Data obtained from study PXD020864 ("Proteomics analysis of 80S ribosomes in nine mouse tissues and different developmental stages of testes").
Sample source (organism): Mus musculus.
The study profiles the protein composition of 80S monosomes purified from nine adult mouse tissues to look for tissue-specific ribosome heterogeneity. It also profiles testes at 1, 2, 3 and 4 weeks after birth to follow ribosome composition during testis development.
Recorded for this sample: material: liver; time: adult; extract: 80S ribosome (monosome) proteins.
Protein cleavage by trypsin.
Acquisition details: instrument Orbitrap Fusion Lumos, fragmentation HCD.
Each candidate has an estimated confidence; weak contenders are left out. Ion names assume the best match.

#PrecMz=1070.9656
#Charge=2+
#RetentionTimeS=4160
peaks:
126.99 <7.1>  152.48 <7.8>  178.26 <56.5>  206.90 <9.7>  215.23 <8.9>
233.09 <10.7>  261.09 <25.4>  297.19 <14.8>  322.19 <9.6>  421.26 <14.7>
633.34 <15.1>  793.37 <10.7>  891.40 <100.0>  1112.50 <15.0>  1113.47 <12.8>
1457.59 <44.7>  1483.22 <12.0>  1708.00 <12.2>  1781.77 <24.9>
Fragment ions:
233.09,a2
261.09,b2
322.19,y2
421.26,y3
633.34,y5
793.37,y6
891.40,y16++
1112.50,y9
1457.59,y12
1781.77,y16
Proposed sequence: MEVPGGIGC[Carbamidomethyl]QSTMC[Carbamidomethyl]PDVFR 90%
Theoretical neutral mass: 2139.9210 Da
Error: -2.0 ppm
Matched intensity: 66%
Bond coverage: 8 of 18
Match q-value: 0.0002
Protein's organism: Mus musculus
Neutral mass: 2139.917 Da
Order taken from the database: M1-E2, P4-I7, G8-Q10, S11-M13, P15-D16, F18-R19